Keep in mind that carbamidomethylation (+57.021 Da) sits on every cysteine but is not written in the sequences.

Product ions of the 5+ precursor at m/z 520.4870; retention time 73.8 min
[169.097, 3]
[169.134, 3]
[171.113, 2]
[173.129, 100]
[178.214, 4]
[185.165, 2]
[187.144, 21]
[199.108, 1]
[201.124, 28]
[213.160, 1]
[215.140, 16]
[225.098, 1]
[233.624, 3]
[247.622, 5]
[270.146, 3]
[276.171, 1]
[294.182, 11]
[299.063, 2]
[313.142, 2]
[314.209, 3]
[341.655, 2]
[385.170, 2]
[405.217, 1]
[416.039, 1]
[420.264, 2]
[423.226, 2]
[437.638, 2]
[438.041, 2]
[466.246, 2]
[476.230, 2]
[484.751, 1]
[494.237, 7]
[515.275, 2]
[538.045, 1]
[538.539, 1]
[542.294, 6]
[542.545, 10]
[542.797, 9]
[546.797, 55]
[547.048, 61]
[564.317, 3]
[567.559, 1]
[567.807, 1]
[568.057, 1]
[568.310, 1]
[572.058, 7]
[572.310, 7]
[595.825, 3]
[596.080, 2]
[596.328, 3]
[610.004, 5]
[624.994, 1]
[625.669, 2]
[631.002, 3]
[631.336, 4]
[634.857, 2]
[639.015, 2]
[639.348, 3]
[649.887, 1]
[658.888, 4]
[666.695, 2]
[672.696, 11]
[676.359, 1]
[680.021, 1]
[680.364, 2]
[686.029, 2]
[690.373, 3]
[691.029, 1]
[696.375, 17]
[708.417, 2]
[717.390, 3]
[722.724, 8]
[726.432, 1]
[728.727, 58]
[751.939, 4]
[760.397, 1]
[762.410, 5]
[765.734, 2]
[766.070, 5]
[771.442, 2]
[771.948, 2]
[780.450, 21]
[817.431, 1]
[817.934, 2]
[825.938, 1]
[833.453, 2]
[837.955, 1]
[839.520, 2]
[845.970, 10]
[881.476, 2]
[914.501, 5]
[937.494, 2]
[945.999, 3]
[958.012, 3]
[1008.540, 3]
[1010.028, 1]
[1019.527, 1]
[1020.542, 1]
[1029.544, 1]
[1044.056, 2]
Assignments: internal-PA at 169.10 | internal-TP-CO at 171.11 | a2 at 173.13 | internal-VL-CO at 185.17 | internal-LT-CO at 187.14 | internal-TP at 199.11 | b2 at 201.12 | internal-VL at 213.16 | internal-LT at 215.14 | internal-SH at 225.10 | internal-TPA at 270.15 | y2-H2O at 276.17 | y2 at 294.18 | b3 at 314.21 | y3-H2O at 405.22 | y3 at 423.23 | internal-PATSH at 494.24 | y15+++ at 564.32 | y16+++ at 610.00 | y17+++ at 639.02 | y17+++ iso1 at 639.35 | y11-H2O++ at 649.89 | y11++ at 658.89 | y18+++ at 672.70 | y19+++ at 696.38 | y12++ at 708.42 | y20+++ at 728.73 | y13++ at 751.94 | y21+++ at 762.41 | y14-H2O++ at 771.44 | y14-H2O++ iso1 at 771.95 | y14++ at 780.45 | b16-H2O++ at 817.93 | y7 at 833.45 | y15++ at 845.97 | y16++ at 914.50 | y17++ at 958.01 | y18++ at 1008.54 | y19++ at 1044.06
Sequences that fit:
* TVLTPATSHMGSVTIRIPANKEFK (prob. 0.99)
Mods: none | Elemental formula: C115H192N32O34S | Calculated mass: 2597.3999 Da | Error: -0.5 ppm | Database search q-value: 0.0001 | Measured neutral mass: 2597.399 Da | Order taken from the database: T1-V2, T14-I17, P18-K21, F23-K24

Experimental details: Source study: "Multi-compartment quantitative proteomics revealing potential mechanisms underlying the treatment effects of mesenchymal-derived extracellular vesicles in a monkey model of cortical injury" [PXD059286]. Origin (species): Macaca mulatta. Recorded for this sample: material: depleted plasma; health: cortical injury of primary motor cortex; time: 14 days after injury (before second infusion). Digestion: trypsin. Data were collected with HCD fragmentation on Orbitrap Fusion Lumos.